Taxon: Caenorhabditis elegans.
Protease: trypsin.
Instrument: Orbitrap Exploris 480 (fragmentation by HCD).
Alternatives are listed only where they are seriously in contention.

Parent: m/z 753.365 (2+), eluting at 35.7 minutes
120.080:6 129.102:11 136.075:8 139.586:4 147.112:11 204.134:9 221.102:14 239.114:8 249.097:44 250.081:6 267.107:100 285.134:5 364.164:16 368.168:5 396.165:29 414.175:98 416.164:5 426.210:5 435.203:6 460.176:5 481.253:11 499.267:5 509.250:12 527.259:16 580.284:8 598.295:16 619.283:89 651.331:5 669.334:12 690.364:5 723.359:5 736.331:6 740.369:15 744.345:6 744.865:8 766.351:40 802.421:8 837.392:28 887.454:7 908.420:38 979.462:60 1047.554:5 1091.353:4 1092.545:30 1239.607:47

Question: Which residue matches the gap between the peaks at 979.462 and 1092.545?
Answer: It works out to 113.083, which fits leucine or isoleucine (L/I) (residue mass 113.084).

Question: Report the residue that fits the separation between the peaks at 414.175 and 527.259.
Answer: The step is 113.084; leucine or isoleucine (L/I) has residue mass 113.084 and matches it.

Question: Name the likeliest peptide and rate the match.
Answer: EHFIAAAFPSAC[+57.0215]GK - 0.99

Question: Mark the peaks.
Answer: 147.112 (y1); 204.134 (y2); 364.164 (y3); 435.203 (y4); 619.283 (y6); 766.351 (y7); 837.392 (y8); 908.420 (y9); 979.462 (y10); 1092.545 (y11); 1239.607 (y12); 267.107 (b2); 414.175 (b3); 527.259 (b4); 598.295 (b5); 669.334 (b6); 740.369 (b7); 129.102 (y1-H2O); 249.097 (b2-H2O); 396.165 (b3-H2O); 509.250 (b4-H2O); 580.284 (b5-H2O); 239.114 (a2); 499.267 (a4); 285.134 (int(HF)); 120.080 (immonium F)

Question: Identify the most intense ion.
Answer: Identity of m/z 267.107: b2 - the first 2 residues (EH), charge 1+.